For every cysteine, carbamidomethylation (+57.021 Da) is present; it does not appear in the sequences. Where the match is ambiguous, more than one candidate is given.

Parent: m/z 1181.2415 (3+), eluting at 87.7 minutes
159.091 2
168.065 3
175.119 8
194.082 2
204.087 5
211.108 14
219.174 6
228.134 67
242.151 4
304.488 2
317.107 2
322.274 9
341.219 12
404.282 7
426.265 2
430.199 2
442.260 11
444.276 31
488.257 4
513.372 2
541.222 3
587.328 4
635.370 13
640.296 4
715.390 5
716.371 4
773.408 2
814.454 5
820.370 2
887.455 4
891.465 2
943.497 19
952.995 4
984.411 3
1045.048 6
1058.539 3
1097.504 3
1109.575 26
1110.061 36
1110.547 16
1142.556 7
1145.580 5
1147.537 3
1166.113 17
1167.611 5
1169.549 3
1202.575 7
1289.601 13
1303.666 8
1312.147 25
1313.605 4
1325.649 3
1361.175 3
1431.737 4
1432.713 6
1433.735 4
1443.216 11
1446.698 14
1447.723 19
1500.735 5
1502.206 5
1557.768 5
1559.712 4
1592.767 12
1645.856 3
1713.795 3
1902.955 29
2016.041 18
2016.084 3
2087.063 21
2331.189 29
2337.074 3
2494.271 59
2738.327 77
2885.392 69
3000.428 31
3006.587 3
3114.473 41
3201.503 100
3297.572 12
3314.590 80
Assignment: VQLSNDFDEYIMAIEQTIK[+14.0157]SGSDEVQVGQQR [90%]
Modified residues: methylation on K19 | Mass error: -0.4 ppm | Explained intensity: 76% | Cleavages seen: 25 of 30 | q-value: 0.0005 | Protein match: Complement C3 (C3, P01024) | Location: 1552-1582 | Taxon: Homo sapiens | Measured neutral mass: 3540.703 Da
Marked peaks: y1 (175.12), y4 (488.26), y5 (587.33), y6 (715.39), y7 (814.45), y8 (943.50), y9 (1058.54), y11 (1202.58), y12 (1289.60), y13 (1431.74), y13^2 (716.37), y15 (1645.86), y16^2 (887.46), y17 (1902.96), y18 (2016.04), y19 (2087.06), y20^2 (1109.58), y21 (2331.19), y21^2 (1166.11), y22 (2494.27), y23^2 (1312.15), y24 (2738.33), y25 (2885.39), y25^2 (1443.22), y26 (3000.43), y26^2 (1500.74), y27 (3114.47), y27^2 (1557.77), y28 (3201.50), y29 (3314.59), b2 (228.13), b3 (341.22), y23-NH3^2 (1303.67), y24-NH3^2 (1361.18), y28-NH3^2 (1592.77), y29-NH3 (3297.57), b2-NH3 (211.11), b6-NH3 (640.30), internal-QL (242.15), internal-SND (317.11)

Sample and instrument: The sample under study is from Homo sapiens. Experimental condition: material: laser-microdissected glomeruli (FFPE kidney biopsy); clinical group: C3 glomerulonephritis. Proteins were digested with trypsin.